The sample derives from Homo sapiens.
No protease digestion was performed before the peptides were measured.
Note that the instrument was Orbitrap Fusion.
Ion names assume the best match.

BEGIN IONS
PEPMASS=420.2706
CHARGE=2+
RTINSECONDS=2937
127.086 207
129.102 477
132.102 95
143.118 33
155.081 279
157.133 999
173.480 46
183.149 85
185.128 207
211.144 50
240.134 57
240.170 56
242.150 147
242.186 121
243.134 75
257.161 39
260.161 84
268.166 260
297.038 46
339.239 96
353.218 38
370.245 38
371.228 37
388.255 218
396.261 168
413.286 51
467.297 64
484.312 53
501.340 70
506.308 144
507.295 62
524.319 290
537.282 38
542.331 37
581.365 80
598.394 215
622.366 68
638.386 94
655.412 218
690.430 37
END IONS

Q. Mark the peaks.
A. {"a2": 157.133, "internal GP": 155.081, "internal LGP": 268.166, "y3": 388.255, "y6": 655.412, "y5": 598.394, "internal GP-28": 127.086, "b2": 185.128, "internal GPLK": 396.261, "b3": 242.150, "internal LK": 242.186, "internal PLK": 339.239, "y1": 132.102, "y6-17": 638.386, "internal PL-28": 183.149, "y2": 260.161, "y5-17": 581.365, "y2-17": 243.134, "y4": 501.340, "internal PLKQ": 467.297, "y4-17": 484.312, "internal PL": 211.144, "internal KQ": 257.161, "y3-18": 370.245, "b7-18": 690.430, "y3-17": 371.228}

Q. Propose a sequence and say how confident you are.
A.
1. ALGPLKQI, probability 99%

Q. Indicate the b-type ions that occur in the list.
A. b2 and b3.

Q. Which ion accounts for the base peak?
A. m/z 157.133, ion a2, the first 2 residues (AL), charge 1+, minus CO.

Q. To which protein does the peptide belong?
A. ER membrane protein complex subunit 4 (EMC4, Q5J8M3), residues 73 to 80.